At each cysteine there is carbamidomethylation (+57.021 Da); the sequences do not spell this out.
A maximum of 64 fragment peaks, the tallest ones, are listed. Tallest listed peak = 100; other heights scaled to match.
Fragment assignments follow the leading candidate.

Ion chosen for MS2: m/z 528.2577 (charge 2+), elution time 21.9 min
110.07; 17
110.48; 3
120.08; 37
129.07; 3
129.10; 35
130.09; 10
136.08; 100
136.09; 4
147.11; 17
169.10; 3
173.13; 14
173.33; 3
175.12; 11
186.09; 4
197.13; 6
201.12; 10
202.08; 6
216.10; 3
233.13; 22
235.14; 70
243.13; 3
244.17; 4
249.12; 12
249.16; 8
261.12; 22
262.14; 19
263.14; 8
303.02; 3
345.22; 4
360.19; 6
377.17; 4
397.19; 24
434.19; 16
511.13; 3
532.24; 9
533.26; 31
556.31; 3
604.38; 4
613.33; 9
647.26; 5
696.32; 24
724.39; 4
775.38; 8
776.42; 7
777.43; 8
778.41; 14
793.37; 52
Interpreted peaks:
  129.10 y1-H2O
  130.09 y1-NH3
  136.08 Imm-Y
  147.11 y1
  197.13 int VP
  233.13 int PY-CO
  235.14 a2
  261.12 int PY
  262.14 y2
  263.14 b2
  360.19 b3
  377.17 y3
  397.19 y7^2+
  434.19 y4
  532.24 int PYVGD
  533.26 y5
  696.32 y6
  793.37 y7
Peptide: YVPYVGDDK (very high, 99%)
PTMs: none | Chemical formula: C49H70N10O16 | Monoisotopic mass: 1054.4971 Da | Error: +3.5 ppm | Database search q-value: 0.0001 | Neutral mass: 1054.501 Da | Order taken from the database: Y1-V2

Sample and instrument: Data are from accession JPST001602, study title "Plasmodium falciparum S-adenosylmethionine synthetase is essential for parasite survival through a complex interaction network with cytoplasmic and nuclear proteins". Sample details: organism: Plasmodium falciparum; strain: NF54; extract: streptavidin pull-down of biotinylated proteins; method: nanoLC-MS/MS Orbitrap Exploris 480 DDA positive mode. Protein digestion was performed with trypsin. Acquired with HCD fragmentation.